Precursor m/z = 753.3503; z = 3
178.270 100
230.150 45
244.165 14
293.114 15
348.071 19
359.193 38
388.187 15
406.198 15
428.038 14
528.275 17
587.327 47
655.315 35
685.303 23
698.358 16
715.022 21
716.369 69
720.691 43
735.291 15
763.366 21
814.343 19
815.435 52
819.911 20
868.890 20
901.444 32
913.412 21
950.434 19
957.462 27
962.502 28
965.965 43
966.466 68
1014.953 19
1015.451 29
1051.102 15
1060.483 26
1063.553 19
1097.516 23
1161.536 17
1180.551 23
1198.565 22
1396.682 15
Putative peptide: TKEYLEFDATFVESNT[Phospho]RK
Probability: 0.70
Other candidates: TKEYLEFDATFVES[Phospho]NTRK (prob. 0.25)
The fragments leave the site open.
Measured neutral mass: 2257.029 Da
Annotated peaks (first sequence): 230.150 -> b2; 293.114 -> internal EY; 359.193 -> b3; 388.187 -> internal EYL-H2O; 406.198 -> internal EYL; 587.327 -> y5-H3PO4; 685.303 -> y5; 716.369 -> y6-H3PO4; 720.691 -> precursor-H3PO4^3; 763.366 -> y13-H3PO4^2; 814.343 -> y6; 815.435 -> y7-H3PO4; 819.911 -> y14-H3PO4^2; 901.444 -> y15-H3PO4^2; 913.412 -> y7; 950.434 -> y15^2; 962.502 -> y8-H3PO4; 965.965 -> y16-H3PO4^2; 966.466 -> y16-H3PO4^2 13C; 1014.953 -> y16^2; 1015.451 -> y16^2 13C; 1060.483 -> y8; 1063.553 -> y9-H3PO4; 1097.516 -> b9; 1161.536 -> y9; 1180.551 -> b10-H2O; 1198.565 -> b10; 1396.682 -> y12-H3PO4

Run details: Species listed for the study: Saccharomyces cerevisiae and Homo sapiens. Sample conditions: extract: phosphopeptides (Fe(III)-IMAC enrichment). Measured on Orbitrap Fusion Lumos.